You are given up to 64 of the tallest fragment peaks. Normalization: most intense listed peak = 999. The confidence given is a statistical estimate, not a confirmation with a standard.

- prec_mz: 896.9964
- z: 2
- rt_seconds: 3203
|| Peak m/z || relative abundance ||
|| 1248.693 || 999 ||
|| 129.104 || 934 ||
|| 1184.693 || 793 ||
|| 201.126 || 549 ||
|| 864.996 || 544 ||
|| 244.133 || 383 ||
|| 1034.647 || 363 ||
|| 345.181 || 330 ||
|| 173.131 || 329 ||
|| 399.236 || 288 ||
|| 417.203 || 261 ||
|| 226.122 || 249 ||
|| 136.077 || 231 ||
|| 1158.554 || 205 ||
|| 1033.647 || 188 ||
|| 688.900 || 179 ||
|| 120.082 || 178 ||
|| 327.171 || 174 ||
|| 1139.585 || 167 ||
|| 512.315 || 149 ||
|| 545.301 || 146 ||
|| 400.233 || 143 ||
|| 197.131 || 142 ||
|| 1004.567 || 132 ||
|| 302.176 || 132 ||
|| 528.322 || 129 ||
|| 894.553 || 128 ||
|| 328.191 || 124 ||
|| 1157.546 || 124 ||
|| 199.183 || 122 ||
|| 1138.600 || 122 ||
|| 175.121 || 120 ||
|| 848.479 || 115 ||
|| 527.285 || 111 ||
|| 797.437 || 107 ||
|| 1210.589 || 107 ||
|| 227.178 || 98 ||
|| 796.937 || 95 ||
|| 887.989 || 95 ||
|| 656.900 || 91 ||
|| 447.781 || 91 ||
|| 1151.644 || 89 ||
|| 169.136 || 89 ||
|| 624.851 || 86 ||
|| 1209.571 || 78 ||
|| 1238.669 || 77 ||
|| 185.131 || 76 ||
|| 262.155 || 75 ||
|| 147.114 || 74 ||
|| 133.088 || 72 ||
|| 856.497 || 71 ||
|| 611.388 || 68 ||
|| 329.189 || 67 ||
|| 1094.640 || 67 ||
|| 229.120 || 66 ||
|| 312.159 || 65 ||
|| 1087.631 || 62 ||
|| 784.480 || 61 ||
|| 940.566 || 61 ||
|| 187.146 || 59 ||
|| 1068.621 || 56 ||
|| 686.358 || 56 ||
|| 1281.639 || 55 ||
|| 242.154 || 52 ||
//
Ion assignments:
175.121 → y_1 +R
262.155 → y_2 +S
848.479 → y_7
1004.567 → y_9 +GV
1151.644 → y_10 +F
1248.693 → y_11 +P
624.851 → y_11 2+
688.900 → y_12 2+ +K
796.937 → y_14 2+ +TD
201.126 → b_2 +SL
302.176 → b_3 +T
417.203 → b_4 +D
545.301 → b_5 +K
784.480 → y_7-CH4SO
940.566 → y_9-CH4SO
1184.693 → y_11-CH4SO
656.900 → y_12-CH4SO 2+
527.285 → b_5-H2O
173.131 → a_2
864.996 → p-CH4SO 2+
887.989 → p-H2O 2+
327.171 → internal TDK-H2O
345.181 → internal TDK
120.082 → imm. F
797.437 → y_14 2+ 13C
Top candidate: SLTDKPFGVNVM(+15.99)LLSR
Match confidence: confident
Mods: oxidation on M12
Chemical formula: C79H133N21O24S
Theoretical neutral mass: 1791.9553 Da
Precursor mass error: +12.8 ppm
Intensity explained: 51%
Bonds covered: 9 of 15
Residues the ladder does not order: S1-L2, G8-V9, N10-L14

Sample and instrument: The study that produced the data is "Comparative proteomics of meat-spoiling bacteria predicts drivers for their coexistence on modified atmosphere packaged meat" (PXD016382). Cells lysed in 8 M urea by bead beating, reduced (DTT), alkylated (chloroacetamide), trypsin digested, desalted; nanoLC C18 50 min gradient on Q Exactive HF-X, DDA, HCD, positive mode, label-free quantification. Sample details: material: bacterial cells; medium: meat simulation medium; time: exponential growth phase. The protease here was trypsin. The fragmentation method was HCD, and the measurements were made on Q Exactive HF-X.